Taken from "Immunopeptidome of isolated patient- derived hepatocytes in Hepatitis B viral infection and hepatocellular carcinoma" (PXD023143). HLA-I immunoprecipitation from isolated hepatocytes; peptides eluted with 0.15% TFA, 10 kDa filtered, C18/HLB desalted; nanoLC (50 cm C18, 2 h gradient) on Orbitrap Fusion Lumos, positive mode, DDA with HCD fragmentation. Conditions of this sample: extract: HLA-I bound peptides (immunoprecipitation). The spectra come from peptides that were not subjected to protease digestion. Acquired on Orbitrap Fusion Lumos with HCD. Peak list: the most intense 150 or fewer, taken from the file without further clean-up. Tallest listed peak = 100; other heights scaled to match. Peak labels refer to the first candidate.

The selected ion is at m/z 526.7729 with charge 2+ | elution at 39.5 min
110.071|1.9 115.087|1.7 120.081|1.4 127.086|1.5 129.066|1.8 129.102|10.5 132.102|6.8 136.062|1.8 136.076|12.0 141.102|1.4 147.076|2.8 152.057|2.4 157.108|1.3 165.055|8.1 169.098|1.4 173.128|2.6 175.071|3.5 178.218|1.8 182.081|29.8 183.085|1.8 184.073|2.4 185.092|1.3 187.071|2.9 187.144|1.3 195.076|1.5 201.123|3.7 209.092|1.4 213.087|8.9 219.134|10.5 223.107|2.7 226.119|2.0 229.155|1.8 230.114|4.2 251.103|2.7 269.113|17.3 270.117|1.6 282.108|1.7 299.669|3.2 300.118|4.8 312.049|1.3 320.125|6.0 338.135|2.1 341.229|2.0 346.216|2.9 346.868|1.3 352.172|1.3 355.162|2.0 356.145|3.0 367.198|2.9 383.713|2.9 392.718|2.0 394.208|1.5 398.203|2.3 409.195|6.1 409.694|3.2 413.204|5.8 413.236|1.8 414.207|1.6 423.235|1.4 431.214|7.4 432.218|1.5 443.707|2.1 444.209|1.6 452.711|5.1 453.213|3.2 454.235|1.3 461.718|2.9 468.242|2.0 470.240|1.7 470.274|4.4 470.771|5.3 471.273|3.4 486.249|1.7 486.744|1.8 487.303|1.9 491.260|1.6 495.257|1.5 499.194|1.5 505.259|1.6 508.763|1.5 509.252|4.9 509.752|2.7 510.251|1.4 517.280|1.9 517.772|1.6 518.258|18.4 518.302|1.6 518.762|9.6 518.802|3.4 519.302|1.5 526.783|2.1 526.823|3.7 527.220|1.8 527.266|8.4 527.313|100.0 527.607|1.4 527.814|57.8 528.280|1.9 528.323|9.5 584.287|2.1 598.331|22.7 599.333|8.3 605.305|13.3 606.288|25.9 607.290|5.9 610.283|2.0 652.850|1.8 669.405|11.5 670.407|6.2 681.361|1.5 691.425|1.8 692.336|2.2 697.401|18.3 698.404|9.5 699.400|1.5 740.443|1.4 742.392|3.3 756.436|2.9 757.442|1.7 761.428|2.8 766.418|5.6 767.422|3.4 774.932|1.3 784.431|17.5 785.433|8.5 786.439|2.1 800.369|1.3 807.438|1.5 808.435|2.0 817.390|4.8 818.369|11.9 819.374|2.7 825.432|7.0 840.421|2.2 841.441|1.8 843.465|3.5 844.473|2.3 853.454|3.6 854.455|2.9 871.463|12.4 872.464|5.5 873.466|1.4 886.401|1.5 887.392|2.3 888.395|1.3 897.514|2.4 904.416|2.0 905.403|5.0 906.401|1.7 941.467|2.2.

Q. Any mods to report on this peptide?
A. No, none.

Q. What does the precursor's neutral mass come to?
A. Neutral mass = 2 × (m/z − 1.00728) = 1051.531 Da.

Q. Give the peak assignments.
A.
182.08 → y1 +Y
269.11 → y2 +S
356.15 → y3 +S
341.23 → b3 +RLA
470.27 → b4 +E
598.33 → b5 +Q
299.67 → b5++
697.40 → b6 +V
784.43 → b7 +S
392.72 → b7++
871.46 → b8 +S
251.10 → y2-H2O
338.14 → y3-H2O
766.42 → b7-H2O
383.71 → b7-H2O++
853.45 → b8-H2O
669.41 → a6
756.44 → a7
843.47 → a8
517.77 → p-H2O++
518.26 → p-NH3++
444.21 → internal EQVS
136.08 → Imm-Y
183.09 → y1 isotope
270.12 → y2 isotope
518.76 → p-NH3++ isotope
599.33 → b5 isotope
670.41 → a6 isotope
698.40 → b6 isotope
757.44 → a7 isotope
767.42 → b7-H2O isotope
785.43 → b7 isotope
786.44 → b7 2nd isotope
844.47 → a8 isotope
854.46 → b8-H2O isotope
872.46 → b8 isotope
873.47 → b8 2nd isotope

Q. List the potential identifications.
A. RLAEQVSSY
Certainty: confident, 99%
Next best: none